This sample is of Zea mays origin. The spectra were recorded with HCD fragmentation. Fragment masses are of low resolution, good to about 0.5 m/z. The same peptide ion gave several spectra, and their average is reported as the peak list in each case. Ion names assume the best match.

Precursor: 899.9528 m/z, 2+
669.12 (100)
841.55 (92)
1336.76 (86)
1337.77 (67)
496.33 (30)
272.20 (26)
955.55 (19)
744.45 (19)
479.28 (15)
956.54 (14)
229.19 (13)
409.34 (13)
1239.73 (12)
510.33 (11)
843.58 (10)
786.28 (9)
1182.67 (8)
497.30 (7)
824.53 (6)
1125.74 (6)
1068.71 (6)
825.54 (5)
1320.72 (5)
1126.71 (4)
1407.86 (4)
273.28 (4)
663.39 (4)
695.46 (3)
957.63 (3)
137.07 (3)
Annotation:
| m/z | ion |
|---|---|
| 229.19 | b2 |
| 272.20 | y2 |
| 409.34 | y3 |
| 510.33 | y4 |
| 669.12 | y13(2+) |
| 695.46 | y14-H2O(2+) |
| 744.45 | y6 |
| 786.28 | y15(2+) |
| 824.53 | y7-NH3 |
| 841.55 | y7 |
| 843.58 | y16(2+) |
| 955.55 | y8 |
| 956.54 | y8 isotope |
| 1068.71 | y9 |
| 1125.74 | y10 |
| 1126.71 | y10 isotope |
| 1182.67 | y11 |
| 1239.73 | y12 |
| 1336.76 | y13 |
| 1337.77 | y13 isotope |
| 1407.86 | y14 |
Best hit: IDYAPGGGLNPPHTHPR - confident
Molecular formula: C80H119N25O23; Monoisotopic mass: 1797.8911 Da; Explained intensity: 87%; Bond coverage: 14 of 16; Residues the ladder does not order: P12-H13, P16-R17